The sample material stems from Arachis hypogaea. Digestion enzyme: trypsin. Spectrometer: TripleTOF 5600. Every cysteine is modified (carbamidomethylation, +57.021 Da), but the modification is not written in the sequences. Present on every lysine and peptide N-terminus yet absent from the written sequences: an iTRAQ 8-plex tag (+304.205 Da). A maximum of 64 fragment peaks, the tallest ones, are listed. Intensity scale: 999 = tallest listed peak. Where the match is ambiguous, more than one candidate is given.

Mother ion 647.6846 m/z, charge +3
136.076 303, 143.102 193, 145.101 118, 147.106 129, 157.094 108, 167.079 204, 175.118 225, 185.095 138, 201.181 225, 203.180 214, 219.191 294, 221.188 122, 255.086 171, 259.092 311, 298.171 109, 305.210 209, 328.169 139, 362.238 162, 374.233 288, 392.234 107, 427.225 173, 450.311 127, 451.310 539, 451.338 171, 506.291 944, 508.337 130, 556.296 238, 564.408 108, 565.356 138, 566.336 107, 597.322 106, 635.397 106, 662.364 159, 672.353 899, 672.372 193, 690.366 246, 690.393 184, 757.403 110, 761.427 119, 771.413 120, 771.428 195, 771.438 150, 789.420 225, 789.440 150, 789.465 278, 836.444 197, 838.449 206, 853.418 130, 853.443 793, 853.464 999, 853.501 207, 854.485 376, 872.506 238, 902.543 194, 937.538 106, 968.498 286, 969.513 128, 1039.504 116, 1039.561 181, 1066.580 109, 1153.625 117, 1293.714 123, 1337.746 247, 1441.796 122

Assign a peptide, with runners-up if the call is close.
SNPSVLADPSLSFFR (0.99)

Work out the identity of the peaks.
175.12,y1 +R
556.30,y4 +SFF
853.46,y7 +PSL
427.23,y7++
968.50,y8 +D
1039.50,y9 +A
506.29,b2 +SN
690.37,b4 +PS
789.44,b5 +V
836.44,y7-NH3
672.35,b4-H2O
771.43,b5-H2O
305.21,tag ion

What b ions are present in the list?
b2, b4 and b5.

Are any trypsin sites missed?
No missed sites.

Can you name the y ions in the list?
y1, y4, y7, y8 and y9.